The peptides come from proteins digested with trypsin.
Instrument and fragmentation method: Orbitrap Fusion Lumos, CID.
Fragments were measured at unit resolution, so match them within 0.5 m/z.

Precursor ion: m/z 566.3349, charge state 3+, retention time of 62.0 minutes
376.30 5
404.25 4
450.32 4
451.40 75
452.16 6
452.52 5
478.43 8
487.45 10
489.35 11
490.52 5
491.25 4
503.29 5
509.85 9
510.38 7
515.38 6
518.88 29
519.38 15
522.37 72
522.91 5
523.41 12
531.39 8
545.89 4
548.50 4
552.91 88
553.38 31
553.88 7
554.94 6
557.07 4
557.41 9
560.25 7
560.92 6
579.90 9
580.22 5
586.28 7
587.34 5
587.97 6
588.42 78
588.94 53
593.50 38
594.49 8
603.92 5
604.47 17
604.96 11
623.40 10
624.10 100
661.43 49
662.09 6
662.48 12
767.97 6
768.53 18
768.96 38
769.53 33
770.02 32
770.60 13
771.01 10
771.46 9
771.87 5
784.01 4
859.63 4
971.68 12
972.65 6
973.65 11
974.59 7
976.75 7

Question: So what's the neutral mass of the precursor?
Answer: 1695.983 Da, obtained as 3 × (m/z − 1.00728).

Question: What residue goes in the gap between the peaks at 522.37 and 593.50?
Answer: The separation is 71.13, consistent with alanine (A) at residue mass 71.04.

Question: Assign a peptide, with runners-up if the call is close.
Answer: (+304.21)-VSAVPTNMAAK(+304.21)
Match confidence: firm

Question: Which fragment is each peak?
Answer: [(404.25, "b1"), (451.40, "y1"), (487.45, "b7 2+"), (509.85, "y7-H2O 2+"), (518.88, "y7 2+"), (522.37, "y2"), (552.91, "b8 2+"), (588.42, "b9 2+"), (593.50, "y3"), (594.49, "y3 isotope"), (603.92, "y9 2+"), (624.10, "b10 2+"), (661.43, "b4"), (859.63, "b6"), (973.65, "b7"), (974.59, "b7 isotope")]

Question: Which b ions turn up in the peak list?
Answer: b1, b4, b6, b7, b8, b9 and b10.

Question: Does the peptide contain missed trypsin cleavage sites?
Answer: No.